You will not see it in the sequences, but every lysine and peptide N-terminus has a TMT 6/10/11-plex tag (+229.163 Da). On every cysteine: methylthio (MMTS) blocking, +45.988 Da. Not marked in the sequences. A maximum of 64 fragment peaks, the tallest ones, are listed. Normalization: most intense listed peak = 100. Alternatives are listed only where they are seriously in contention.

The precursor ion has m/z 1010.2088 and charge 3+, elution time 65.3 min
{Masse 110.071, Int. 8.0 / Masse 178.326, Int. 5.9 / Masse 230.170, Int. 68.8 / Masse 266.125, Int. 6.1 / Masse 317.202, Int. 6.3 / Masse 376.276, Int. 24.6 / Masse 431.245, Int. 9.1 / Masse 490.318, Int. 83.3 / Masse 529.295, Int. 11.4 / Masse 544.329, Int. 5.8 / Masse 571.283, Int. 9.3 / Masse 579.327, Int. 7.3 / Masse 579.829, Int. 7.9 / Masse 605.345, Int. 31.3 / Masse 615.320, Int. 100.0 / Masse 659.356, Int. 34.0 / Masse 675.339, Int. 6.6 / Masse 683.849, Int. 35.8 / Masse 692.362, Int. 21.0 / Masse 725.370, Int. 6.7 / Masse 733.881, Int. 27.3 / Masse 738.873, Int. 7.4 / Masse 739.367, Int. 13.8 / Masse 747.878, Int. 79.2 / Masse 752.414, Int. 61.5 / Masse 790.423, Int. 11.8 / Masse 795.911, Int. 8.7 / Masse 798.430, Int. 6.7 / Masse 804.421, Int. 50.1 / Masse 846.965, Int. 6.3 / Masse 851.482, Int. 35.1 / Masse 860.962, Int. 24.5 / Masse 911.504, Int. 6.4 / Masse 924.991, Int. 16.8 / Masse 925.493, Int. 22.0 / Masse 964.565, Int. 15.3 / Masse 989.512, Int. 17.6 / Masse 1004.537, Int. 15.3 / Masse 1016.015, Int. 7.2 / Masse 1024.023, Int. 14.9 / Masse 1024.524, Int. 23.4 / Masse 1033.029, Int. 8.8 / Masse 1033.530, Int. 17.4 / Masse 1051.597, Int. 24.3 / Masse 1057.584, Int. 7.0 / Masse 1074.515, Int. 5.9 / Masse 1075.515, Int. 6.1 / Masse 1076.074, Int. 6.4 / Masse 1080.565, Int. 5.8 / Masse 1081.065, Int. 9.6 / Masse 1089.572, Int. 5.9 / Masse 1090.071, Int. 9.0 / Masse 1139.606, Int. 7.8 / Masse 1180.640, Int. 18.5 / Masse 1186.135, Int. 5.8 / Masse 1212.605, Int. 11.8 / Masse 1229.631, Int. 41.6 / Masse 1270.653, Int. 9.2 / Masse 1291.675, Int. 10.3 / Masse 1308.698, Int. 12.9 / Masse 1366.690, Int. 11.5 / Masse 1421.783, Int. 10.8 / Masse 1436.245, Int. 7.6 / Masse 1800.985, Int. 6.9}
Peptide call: SNIDRLEGDHQLLQESLVFDNK
Estimated confidence: very strong
Molecular formula: C126[13C]8H216N34[15N]2O43
Calculated monoisotopic mass: 3027.6031 Da
Backbone bonds with an ion: 18 of 21
Source protein: Alpha-actinin-3 (Actn3, O88990)
Protein's organism: Mus musculus
Assignments:
376.276 y1
490.318 y2
605.345 y3
752.414 y4
851.482 y5
964.565 y6
1051.597 y7
1180.640 y8
1308.698 y9
1421.783 y10
317.202 b1
431.245 b2
544.329 b3
659.356 b4
1057.584 b7
529.295 b7^2
1229.631 b9
615.320 b9^2
1366.690 b10
683.849 b10^2
747.878 b11^2
804.421 b12^2
860.962 b13^2
924.991 b14^2
989.512 b15^2
1033.029 b16^2
1089.572 b17^2
1291.675 y9-NH3
798.430 b5-NH3
1212.605 b9-NH3
675.339 b10-NH3^2
738.873 b11-H2O^2
739.367 b11-NH3^2
795.911 b12-NH3^2
1024.023 b16-H2O^2
1024.524 b16-NH3^2
1080.565 b17-H2O^2
1081.065 b17-NH3^2
1004.537 precursor-NH3^3
266.125 int. HQ
110.071 imm. H
230.170 intact tag
925.493 b14^2+i
1033.530 b16^2+i
1090.071 b17^2+i

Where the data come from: Source species: Mus musculus. Sample details: strain: C57BL/6J; material: quadriceps muscle; extract: TiO2 phosphopeptide enrichment (acetyl-lysine flow-through); sex: female; mixed groups: young, aged, aged + Corylin, pooled reference. Enzyme: trypsin. The mass spectrometer used for acquisition was Orbitrap Fusion Lumos.